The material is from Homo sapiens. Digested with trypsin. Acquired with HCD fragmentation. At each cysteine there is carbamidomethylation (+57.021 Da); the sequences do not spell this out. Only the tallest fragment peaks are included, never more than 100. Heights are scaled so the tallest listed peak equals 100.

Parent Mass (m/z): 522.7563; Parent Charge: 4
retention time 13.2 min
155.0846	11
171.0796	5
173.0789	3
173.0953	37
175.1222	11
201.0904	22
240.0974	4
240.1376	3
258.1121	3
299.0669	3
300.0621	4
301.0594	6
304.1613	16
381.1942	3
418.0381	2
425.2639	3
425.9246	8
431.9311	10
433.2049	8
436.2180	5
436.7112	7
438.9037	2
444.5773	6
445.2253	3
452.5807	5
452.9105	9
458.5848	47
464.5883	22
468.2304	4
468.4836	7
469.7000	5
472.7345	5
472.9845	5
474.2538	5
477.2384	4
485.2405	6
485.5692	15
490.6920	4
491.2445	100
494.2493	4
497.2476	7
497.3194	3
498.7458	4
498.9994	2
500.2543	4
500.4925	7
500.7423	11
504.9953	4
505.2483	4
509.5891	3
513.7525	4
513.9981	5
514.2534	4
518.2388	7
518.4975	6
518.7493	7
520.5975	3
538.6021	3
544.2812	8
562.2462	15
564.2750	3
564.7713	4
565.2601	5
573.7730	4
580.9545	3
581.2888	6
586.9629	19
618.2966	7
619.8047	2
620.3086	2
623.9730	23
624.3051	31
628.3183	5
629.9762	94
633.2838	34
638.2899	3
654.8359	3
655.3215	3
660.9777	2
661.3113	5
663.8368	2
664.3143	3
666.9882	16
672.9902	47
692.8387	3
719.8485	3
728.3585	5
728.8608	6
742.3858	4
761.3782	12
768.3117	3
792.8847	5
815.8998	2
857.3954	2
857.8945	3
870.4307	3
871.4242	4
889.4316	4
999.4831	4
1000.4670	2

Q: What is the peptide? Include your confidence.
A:
* AEEQARKEQEQKAEEER (very strong)

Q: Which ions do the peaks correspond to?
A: 304.1613 [y2]; 381.1942 [y6(2+)]; 433.2049 [y3]; 436.2180 [y7-H2O(2+)]; 436.7112 [y7-NH3(2+)]; 445.2253 [y7(2+)]; 472.7345 [y15(4+)]; 472.9845 [y15(4+) iso1]; 500.7423 [y8-H2O(2+)]; 504.9953 [y16(4+)]; 505.2483 [y16(4+) iso1]; 509.5891 [b13(3+)]; 518.4975 [parent-NH3(4+)]; 518.7493 [parent-NH3(4+) iso1]; 520.5975 [y12(3+)]; 544.2812 [y13(3+)]; 562.2462 [y4]; 564.7713 [y9-H2O(2+)]; 565.2601 [y9-NH3(2+)]; 573.7730 [y9(2+)]; 586.9629 [y14(3+)]; 629.9762 [y15(3+)]; 633.2838 [y5]; 638.2899 [y10(2+)]; 664.3143 [b11(2+)]; 672.9902 [y16(3+)]; 719.8485 [b12-NH3(2+)]; 728.3585 [b12(2+)]; 728.8608 [b12(2+) iso1]; 761.3782 [y6]; 871.4242 [y7-H2O]; 889.4316 [y7]; 1000.4670 [y8-H2O]